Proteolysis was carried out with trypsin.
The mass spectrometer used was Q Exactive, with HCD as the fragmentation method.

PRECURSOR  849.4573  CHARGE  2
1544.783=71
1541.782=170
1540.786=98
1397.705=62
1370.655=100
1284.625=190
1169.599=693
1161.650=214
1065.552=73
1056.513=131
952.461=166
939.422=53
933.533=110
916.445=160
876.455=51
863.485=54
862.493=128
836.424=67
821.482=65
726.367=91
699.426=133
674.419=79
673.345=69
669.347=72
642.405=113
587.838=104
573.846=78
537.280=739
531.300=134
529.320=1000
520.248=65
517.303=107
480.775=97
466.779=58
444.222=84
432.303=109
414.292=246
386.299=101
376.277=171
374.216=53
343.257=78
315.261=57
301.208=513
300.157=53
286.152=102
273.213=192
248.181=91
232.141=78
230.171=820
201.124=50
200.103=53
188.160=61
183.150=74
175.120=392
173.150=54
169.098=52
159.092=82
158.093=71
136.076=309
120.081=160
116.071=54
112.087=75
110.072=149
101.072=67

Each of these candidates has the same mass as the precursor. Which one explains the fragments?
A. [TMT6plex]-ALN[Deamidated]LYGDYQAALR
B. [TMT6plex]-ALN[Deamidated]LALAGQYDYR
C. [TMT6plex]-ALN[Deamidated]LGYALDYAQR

Answer: C
Matched b and y ions: 11 for A, 9 for B and 16 for C.

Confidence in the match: 99%
Assignments:
mz,ion
101.072,Imm-Q
112.087,Imm-R-NH3
136.076,Imm-Y
158.093,y1-NH3
175.120,y1
200.103,AQ internal
230.171,tag ion
273.213,a1
286.152,y2-NH3
300.157,ALD internal
301.208,b1
374.216,y3
386.299,a2
414.292,b2
520.248,y4-NH3
529.320,b3
537.280,y4
642.405,b4
699.426,b5
836.424,y7
862.493,b6
933.533,b7
1056.513,y9
1161.650,b9
1169.599,y10
1284.625,y11
1397.705,y12